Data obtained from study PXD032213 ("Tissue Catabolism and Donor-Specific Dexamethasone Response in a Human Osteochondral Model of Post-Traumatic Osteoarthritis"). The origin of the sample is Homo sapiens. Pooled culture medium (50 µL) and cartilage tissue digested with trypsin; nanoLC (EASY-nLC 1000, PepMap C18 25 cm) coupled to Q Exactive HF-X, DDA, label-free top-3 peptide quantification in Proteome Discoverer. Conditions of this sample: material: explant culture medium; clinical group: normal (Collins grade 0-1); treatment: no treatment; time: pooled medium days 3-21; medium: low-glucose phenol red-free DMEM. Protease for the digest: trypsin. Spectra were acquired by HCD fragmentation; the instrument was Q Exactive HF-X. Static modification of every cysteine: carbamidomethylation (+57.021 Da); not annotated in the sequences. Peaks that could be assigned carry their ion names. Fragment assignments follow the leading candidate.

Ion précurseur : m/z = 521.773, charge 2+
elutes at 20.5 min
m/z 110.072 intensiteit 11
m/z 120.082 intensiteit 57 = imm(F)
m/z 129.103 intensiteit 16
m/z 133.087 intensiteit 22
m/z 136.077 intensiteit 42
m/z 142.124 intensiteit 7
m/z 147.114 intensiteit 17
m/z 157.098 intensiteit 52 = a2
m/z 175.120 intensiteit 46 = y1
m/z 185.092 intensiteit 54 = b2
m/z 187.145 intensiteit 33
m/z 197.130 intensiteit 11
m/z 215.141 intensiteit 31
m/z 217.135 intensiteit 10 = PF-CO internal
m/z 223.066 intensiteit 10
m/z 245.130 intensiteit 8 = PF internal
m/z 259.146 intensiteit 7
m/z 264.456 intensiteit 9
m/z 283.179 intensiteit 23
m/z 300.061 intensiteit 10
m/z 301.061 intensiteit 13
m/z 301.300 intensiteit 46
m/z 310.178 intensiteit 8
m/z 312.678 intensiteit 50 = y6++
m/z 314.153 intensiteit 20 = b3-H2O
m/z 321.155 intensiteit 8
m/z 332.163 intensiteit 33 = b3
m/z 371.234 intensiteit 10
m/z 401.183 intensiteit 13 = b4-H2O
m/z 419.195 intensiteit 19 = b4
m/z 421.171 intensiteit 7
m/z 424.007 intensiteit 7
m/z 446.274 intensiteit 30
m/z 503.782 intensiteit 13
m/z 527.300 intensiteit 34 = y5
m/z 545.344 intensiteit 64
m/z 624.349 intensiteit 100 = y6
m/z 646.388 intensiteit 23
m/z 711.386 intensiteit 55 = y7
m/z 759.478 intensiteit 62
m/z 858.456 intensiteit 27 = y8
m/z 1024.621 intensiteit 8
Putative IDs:
* SPFSPPSPAR | 0.99
Mods: none
Intensity explained: 51%
Termini: one end was not made by the enzyme
Order not shown by the fragments: S1-P2, P6-A9